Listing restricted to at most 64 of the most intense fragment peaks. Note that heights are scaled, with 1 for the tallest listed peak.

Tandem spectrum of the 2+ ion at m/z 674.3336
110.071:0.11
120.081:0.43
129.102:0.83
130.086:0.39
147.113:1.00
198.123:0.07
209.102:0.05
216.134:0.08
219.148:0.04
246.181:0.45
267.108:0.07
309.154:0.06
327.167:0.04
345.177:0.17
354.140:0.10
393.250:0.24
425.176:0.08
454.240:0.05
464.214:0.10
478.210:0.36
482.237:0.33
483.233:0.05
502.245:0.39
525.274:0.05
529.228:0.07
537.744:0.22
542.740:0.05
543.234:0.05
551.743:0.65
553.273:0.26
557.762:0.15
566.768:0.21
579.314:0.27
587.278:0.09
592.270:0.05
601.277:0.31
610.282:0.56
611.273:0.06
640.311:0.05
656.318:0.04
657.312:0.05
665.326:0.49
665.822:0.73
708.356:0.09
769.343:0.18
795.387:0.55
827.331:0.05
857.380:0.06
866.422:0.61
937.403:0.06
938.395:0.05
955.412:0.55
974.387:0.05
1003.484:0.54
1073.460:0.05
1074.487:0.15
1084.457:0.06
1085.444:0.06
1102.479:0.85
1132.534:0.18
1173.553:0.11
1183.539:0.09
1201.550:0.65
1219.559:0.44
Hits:
- KSEHASEGEFVK | very high
Modified residues: none | Calculated monoisotopic mass: 1346.6466 Da | Mass error: +4.5 ppm | Explained intensity: 93% | Cleavages seen: 10 of 11 | Protein: Basigin (Bsg, P26453) | Residues: 228-239 | Taxon: Rattus norvegicus | Order taken from the database: G8-E9
Ions assigned: {"110.071": "imm H", "120.081": "imm F", "129.102": "y1-H2O", "130.086": "y1-NH3", "147.113": "y1", "198.123": "b2-H2O", "209.102": "int HA", "216.134": "b2", "246.181": "y2", "267.108": "int EH", "327.167": "b3-H2O", "345.177": "b3", "354.140": "int SEH", "393.250": "y3", "425.176": "int SEHA", "454.240": "a4", "478.210": "b9++", "482.237": "b4", "502.245": "y9++", "525.274": "a5", "542.740": "b10-H2O++", "543.234": "b10-NH3++", "551.743": "b10++", "553.273": "b5", "557.762": "y10-H2O++", "566.768": "y10++", "579.314": "y5", "592.270": "b11-H2O++", "601.277": "b11++", "610.282": "y11++", "640.311": "b6", "665.326": "precursor-H2O++", "665.822": "precursor-NH3++", "708.356": "y6", "769.343": "b7", "795.387": "y7", "866.422": "y8", "937.403": "b9-H2O", "955.412": "b9", "1003.484": "y9", "1074.487": "a10", "1085.444": "b10-NH3", "1102.479": "b10", "1132.534": "y10", "1173.553": "a11", "1183.539": "b11-H2O", "1201.550": "b11", "1219.559": "y11"}

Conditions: Species of origin: Rattus norvegicus. Digestion: trypsin. Fragmentation was carried out by HCD, with Orbitrap Exploris 480 as the instrument.